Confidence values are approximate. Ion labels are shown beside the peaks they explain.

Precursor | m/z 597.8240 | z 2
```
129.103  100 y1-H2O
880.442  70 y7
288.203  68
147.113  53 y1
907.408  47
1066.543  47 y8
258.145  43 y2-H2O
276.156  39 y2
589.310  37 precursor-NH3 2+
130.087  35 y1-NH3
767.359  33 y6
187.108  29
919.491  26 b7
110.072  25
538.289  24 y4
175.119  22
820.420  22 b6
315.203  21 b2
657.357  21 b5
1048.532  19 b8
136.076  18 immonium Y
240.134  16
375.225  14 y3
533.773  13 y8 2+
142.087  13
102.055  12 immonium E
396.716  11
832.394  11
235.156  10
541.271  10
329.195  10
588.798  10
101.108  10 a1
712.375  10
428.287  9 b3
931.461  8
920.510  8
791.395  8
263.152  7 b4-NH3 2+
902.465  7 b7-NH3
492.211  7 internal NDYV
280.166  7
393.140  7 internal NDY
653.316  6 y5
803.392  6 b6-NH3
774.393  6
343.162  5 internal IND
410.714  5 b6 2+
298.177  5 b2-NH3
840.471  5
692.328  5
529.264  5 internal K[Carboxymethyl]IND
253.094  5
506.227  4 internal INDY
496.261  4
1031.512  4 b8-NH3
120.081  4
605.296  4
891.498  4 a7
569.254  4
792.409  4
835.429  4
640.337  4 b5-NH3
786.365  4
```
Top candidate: KK[Carboxymethyl]INDYVEK, 0.75

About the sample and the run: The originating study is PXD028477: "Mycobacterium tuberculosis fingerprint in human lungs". Species listed for the study: Homo sapiens and Mycobacterium tuberculosis H37Rv. Sample conditions: material: exhaled breath condensate; extract: total protein, trypsin digest. Peptides were generated by digestion with trypsin. Acquired on Q Exactive HF-X.